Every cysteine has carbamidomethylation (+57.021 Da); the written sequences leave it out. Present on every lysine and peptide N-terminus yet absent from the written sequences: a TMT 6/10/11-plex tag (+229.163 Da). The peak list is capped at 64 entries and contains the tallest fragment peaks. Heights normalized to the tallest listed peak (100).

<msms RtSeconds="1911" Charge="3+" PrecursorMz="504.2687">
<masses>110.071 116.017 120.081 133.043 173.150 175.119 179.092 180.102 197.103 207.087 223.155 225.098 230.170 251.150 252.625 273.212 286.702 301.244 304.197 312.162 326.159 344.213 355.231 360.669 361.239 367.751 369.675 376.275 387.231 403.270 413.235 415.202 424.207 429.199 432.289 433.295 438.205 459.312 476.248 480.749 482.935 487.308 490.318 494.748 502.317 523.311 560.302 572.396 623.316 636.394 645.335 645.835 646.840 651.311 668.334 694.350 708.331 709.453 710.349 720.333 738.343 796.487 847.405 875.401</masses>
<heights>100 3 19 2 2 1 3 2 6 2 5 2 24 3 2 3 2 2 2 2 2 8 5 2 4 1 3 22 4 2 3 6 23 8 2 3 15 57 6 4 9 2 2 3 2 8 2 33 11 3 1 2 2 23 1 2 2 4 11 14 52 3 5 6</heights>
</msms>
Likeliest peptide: NCFSHLM(+15.99)K (99%)
Mods: oxidation on M7 | Backbone bonds with an ion: 6 of 7 | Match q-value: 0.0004 | Protein match: Mannose-6-phosphate isomerase (Mpi, Q68FX1) | Position in protein: 196-203 | Taxon: Rattus norvegicus | Measured neutral mass: 1509.784 Da | Order not shown by the fragments: C2-F3
Peaks accounted for: y1 376.28 | y2 523.31 | y3 636.39 | y4²⁺ 387.23 | b1 344.21 | b3 651.31 | b4 738.34 | b5 875.40 | b5²⁺ 438.21 | b6²⁺ 494.75 | y2-CH4SO 459.31 | y3-CH4SO 572.40 | y4-CH4SO 709.45 | y4-CH4SO²⁺ 355.23 | y5-CH4SO 796.49 | b4-H2O 720.33 | b5-H2O²⁺ 429.20 | a2 476.25 | a3 623.32 | a4 710.35 | a5 847.41 | prec-CH4SO³⁺ 482.94 | internal SH-CO 197.10 | internal SH-H2O 207.09 | internal HL-CO 223.16 | internal SH 225.10 | internal HL 251.15 | imm(H) 110.07 | imm(F) 120.08 | imm(C(cam)) 133.04 | intact tag 230.17

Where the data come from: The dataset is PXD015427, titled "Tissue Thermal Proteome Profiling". Source organism: Rattus norvegicus. The digestion used trypsin. Peptides were fragmented with HCD and the spectra were recorded on Q Exactive.